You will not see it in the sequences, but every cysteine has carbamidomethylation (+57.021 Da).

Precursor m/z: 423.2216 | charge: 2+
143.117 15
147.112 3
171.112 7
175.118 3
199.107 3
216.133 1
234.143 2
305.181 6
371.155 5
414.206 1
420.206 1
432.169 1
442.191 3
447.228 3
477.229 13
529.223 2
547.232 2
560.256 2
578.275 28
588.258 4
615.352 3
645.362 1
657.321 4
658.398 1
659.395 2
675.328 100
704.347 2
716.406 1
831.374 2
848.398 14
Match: AVPTGDASK
Chance of being right: 99%
Next best: none
Mods: none
Calculated monoisotopic mass: 844.4290 Da
Explained intensity: 83%
Bonds covered: 7 of 8
Protein match: Filamin-A (FLNA, P21333)
Residues: 1636-1644
Species: Homo sapiens
Observed mass: 844.429 Da
Ion assignments: a2 143.117, y1 147.112, b2 171.112, internal PT 199.107, y2-H2O 216.133, y2 234.143, y3 305.181, internal PTGD 371.155, y4 420.206, internal PTGDA 442.191, y5 477.229, internal PTGDAS 529.223, y6 578.275, y7-H2O 657.321, y7 675.328

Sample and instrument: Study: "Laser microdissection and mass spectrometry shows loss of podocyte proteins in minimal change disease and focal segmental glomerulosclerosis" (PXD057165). The origin of the sample is Homo sapiens. Recorded for this sample: material: kidney glomeruli (laser-microdissected, FFPE biopsy); clinical group: control (time zero kidney transplant). The digesting enzyme was trypsin. Instrument | Q Exactive.